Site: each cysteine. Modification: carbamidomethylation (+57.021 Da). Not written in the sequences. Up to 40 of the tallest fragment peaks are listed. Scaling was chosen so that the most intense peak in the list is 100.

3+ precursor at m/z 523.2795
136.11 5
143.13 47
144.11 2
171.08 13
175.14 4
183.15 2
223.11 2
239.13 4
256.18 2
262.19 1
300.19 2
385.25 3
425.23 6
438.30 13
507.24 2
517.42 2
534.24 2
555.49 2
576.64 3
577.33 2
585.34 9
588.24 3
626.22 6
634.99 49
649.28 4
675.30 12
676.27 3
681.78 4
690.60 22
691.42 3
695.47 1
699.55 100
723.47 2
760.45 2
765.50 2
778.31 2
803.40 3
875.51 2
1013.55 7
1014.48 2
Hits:
- GLEVRPLQSYYSR (0.99)
Formula: C70H110N20O21 | Mass error: +0.8 ppm | Backbone bonds with an ion: 10 of 12 | From protein: Carbamoyl phosphate synthase large chain (carB, A0A7Y7QRS0) | Precursor neutral mass: 1566.817 Da
Marked peaks: 136.11 is immonium Y, 143.13 is a2, 171.08 is b2, 175.14 is y1, 262.19 is y2, 300.19 is b3, 425.23 is y3, 438.30 is b8-H2O++, 517.42 is prec-H2O+++, 585.34 is y9++, 588.24 is y4, 634.99 is y10++, 675.30 is y5, 676.27 is y5 isotope, 690.60 is y11-H2O++, 699.55 is y11++, 765.50 is b7, 803.40 is y6, 1013.55 is y8, 1014.48 is y8 isotope

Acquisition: Species in the dataset: Rhizobium sp. Leaf68 and Sphingomonas sp. Leaf257. For digestion, trypsin was used. Mass spectrometer Orbitrap Fusion, fragmentation HCD. Expect fragment mass errors of up to 0.5 m/z.